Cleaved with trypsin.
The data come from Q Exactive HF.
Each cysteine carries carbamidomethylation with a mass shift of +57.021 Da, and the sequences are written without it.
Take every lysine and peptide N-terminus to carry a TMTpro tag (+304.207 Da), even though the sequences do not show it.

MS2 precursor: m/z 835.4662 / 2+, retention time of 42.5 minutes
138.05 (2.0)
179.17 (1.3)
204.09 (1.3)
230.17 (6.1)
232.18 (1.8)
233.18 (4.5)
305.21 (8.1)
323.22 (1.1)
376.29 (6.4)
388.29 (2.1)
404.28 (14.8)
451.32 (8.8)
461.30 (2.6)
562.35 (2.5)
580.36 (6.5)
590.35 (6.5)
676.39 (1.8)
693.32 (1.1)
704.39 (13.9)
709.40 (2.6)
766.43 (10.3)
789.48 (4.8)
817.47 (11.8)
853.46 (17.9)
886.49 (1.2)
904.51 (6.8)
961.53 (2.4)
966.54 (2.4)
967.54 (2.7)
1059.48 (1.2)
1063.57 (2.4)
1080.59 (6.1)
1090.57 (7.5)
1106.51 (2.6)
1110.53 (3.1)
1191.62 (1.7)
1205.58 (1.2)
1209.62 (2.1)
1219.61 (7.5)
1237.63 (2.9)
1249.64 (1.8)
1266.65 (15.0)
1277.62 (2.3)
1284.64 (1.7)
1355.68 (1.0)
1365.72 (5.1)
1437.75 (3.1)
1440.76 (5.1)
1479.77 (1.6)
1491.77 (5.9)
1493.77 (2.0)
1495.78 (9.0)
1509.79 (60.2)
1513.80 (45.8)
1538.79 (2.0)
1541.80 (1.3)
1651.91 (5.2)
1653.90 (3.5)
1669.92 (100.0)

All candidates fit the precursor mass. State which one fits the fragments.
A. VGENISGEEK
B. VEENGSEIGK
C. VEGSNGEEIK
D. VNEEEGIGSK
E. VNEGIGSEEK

The peptide is VGENISGEEK (A). Looking at matched b and y ions, we get 18 for A, 4 for B, 7 for C, 4 for D and 12 for E.

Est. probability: 99%
Peak identities:
y1: 451.32
y2: 580.36
y3: 709.40
y4: 766.43
y5: 853.46
y6: 966.54
y7: 1080.59
y8: 1209.62
y9: 1266.65
b1: 404.28
b2: 461.30
b3: 590.35
b4: 704.39
b5: 817.47
b6: 904.51
b7: 961.53
b8: 1090.57
b9: 1219.61
y8-H2O: 1191.62
b6-H2O: 886.49
a1: 376.29
a3: 562.35
a4: 676.39
a5: 789.48
precursor: 1669.92
whole tag: 305.21
y6 13C: 967.54